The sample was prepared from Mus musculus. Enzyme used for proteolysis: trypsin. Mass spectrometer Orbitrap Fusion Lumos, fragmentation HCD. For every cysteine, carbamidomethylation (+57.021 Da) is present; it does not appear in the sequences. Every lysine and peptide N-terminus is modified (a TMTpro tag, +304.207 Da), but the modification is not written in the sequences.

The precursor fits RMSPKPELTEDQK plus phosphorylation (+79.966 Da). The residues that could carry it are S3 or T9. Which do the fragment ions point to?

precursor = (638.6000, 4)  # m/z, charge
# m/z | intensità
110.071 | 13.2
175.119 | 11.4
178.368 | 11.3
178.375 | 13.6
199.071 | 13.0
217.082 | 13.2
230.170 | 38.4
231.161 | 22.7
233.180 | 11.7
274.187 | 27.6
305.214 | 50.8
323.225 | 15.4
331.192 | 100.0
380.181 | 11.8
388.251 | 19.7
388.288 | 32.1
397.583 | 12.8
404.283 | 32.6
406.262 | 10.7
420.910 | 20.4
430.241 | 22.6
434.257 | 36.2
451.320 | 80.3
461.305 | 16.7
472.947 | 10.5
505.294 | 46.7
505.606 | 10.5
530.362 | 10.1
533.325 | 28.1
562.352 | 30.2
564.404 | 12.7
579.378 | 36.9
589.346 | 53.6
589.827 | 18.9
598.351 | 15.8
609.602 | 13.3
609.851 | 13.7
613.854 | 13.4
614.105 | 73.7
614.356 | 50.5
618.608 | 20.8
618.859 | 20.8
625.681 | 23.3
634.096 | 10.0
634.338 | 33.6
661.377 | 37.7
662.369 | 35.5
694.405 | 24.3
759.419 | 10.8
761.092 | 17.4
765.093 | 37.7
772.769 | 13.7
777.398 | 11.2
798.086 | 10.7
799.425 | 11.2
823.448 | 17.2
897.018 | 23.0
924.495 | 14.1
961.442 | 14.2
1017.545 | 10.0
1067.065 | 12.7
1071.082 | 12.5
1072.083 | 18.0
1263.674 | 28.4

Take b(5)+++ at 430.241, y(10)++ at 897.018 and y(8) at 1263.674: this evidence fits S3 and not T9. S3 bears the modification, and the peptide is RMS(+79.97)PKPELTEDQK.

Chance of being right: 99%
Ion assignments: 231.161 -> b(1)++ | 305.214 -> cleaved tag | 331.192 -> b(3)-H3PO4++ | 380.181 -> b(3)++ | 430.241 -> b(5)+++ | 451.320 -> y(1) | 505.606 -> b(7)+++ | 562.352 -> y(2)-NH3 | 579.378 -> y(2) | 598.351 -> y(10)+++ | 614.105 -> p-H3PO4++++ | 614.356 -> p-H3PO4++++ isotope | 634.096 -> p-H2O++++ | 634.338 -> p-NH3++++ | 661.377 -> b(3)-H3PO4 | 694.405 -> y(3) | 823.448 -> y(4) | 897.018 -> y(10)++ | 924.495 -> y(5) | 1263.674 -> y(8)